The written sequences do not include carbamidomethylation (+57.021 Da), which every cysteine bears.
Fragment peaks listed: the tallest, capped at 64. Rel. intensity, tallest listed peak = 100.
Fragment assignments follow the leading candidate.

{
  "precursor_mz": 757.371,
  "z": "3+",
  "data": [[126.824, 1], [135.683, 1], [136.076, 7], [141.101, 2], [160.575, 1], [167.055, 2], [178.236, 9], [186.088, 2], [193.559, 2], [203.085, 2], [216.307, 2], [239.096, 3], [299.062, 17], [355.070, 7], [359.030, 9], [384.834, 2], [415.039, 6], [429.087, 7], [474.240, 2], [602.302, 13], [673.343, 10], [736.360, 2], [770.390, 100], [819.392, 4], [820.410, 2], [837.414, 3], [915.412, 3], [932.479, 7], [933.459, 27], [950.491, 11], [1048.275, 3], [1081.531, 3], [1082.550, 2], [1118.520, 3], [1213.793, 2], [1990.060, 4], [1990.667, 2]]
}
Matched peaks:
- 474.240: y6
- 602.302: y8
- 673.343: y9
- 770.390: y10
- 933.459: y11
- 1118.520: y13
- 736.360: b6
- 837.414: b7
- 950.491: b8
- 1081.531: b9
- 819.392: b7-H2O
- 932.479: b8-H2O
- 186.088: int. GQ
- 203.085: int. MA
- 136.076: Y immonium
Interpretation: LQHEIDTIMAGQYPAGAGAGGGR
How sure: probable
Could also be: n/a
Molecular formula: C96H152N30O32S
Calculated monoisotopic mass: 2269.0910 Da
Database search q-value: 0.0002
Protein: Uncharacterized protein LOC113505691 isoform X1 (LOC113505691, A0A7E5WUS7)

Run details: Organisms in this study: Spodoptera frugiperda and Trichoplusia ni. The sample: strain: High Five; material: cells; extract: tryptic peptides, high pH reversed-phase prefractionated; method: MaxQuant Andromeda peak list, HCD FTMS. The proteins underwent trypsin digestion. Where isotope peaks gave a fragment's charge, it was converted to its singly charged m/z.